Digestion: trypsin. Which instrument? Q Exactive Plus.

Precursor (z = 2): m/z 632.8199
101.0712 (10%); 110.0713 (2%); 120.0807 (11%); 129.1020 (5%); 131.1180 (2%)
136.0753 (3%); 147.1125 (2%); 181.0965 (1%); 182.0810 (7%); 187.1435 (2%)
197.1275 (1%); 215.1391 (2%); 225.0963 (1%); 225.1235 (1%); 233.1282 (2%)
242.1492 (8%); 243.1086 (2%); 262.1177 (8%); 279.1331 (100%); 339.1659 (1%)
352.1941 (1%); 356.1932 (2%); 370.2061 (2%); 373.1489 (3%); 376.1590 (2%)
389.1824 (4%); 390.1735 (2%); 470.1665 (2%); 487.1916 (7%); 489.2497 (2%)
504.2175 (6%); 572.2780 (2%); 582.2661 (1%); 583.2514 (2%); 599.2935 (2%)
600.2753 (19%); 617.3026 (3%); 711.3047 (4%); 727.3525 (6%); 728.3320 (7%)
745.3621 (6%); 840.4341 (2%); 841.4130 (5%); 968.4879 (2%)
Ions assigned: {"182.0810": "y1", "279.1331": "y2", "243.1086": "b2", "390.1735": "b3", "504.2175": "b4", "617.3026": "b5", "745.3621": "b6", "389.1824": "y3-H2O", "225.0963": "b2-H2O", "373.1489": "b3-NH3", "487.1916": "b4-NH3", "599.2935": "b5-H2O", "600.2753": "b5-NH3", "727.3525": "b6-H2O", "728.3320": "b6-NH3", "840.4341": "b7-H2O", "841.4130": "b7-NH3", "968.4879": "b8-H2O", "101.0712": "a1", "242.1492": "internal-LQ", "262.1177": "internal-NF", "356.1932": "internal-NLQ", "370.2061": "internal-QLQ", "376.1590": "internal-NFN", "120.0807": "Imm-F", "136.0753": "Imm-Y"}
Best candidate: QNFNLQLQPY
Conf.: confident, 99%
Precursor error: +0.4 ppm; Bond coverage: 7 of 9; Observed mass: 1263.625 Da; Specificity: one end was not made by the enzyme